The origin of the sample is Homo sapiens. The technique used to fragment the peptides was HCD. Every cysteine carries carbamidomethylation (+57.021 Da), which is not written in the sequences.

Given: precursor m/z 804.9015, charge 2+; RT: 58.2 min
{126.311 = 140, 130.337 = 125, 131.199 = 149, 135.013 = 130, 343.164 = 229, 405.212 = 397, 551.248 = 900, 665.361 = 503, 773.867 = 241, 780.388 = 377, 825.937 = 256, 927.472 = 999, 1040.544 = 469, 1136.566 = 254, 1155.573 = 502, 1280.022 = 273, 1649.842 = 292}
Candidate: EPVQDLFDFITER (99%)
Mods: none
Formula: C73H109N17O24
Calculated mass: 1607.7831 Da
Protein: Serine/threonine-protein kinase pim-1 (PIM1, P11309)
Precursor neutral mass: 1607.788 Da
Assignments:
405.212,y3
665.361,y5
780.388,y6
927.472,y7
1040.544,y8
1155.573,y9
551.248,b5-H2O
343.164,int VQD